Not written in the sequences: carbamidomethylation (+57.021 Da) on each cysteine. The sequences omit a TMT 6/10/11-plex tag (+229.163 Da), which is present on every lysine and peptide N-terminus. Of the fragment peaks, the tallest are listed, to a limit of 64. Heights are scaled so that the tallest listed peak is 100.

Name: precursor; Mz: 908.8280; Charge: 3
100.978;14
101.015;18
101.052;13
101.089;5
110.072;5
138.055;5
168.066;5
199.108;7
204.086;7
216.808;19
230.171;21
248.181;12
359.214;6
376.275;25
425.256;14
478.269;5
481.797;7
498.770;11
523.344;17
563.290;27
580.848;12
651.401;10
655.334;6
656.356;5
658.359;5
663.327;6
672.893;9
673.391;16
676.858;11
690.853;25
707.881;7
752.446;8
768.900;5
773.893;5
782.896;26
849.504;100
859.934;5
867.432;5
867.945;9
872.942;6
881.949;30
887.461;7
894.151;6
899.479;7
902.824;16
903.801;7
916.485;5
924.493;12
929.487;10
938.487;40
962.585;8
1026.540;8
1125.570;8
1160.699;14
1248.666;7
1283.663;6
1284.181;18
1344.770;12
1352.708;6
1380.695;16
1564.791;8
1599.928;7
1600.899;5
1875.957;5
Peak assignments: 376.275 -> y1, 523.344 -> y2, 651.401 -> y3, 752.446 -> y4, 849.504 -> y5, 425.256 -> y5++, 962.585 -> y6, 481.797 -> y6++, 1160.699 -> y8, 580.848 -> y8++, 1344.770 -> y10, 672.893 -> y10++, 929.487 -> y15++, 1026.540 -> y17++, 359.214 -> b1, 673.391 -> b4, 498.770 -> b7++, 1125.570 -> b8, 563.290 -> b8++, 655.334 -> b10++, 1380.695 -> b11, 690.853 -> b11++, 1564.791 -> b13, 782.896 -> b13++, 881.949 -> b15++, 1875.957 -> b16, 938.487 -> b16++, 656.356 -> b4-NH3, 773.893 -> b13-H2O++, 872.942 -> b15-H2O++, 1352.708 -> a11, 902.824 -> prec-H2O+++, 199.108 -> internal PT, 230.171 -> intact tag
Candidate: EASRPPEEPSAPSPTLPTQFK
Est. probability: 0.99
Chemical formula: C116[13C]8H196N28[15N]2O38
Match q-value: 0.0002
Protein's organism: Rattus norvegicus
Observed mass: 2723.462 Da
Order not fixed by the main ion series: A2-R4, P9-S10, P12-S13, P14-T15

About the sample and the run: Taxonomy: Rattus norvegicus. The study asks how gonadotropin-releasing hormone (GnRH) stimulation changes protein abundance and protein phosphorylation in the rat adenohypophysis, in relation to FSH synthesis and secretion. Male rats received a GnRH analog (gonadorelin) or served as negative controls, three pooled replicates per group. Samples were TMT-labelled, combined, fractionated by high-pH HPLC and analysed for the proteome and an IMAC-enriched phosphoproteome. The sample: material: adenohypophysis; multiplexed conditions: negative control and GnRH (gonadorelin) treated. Digestion enzyme: trypsin. MS instrument: Q Exactive HF | fragmentation: HCD.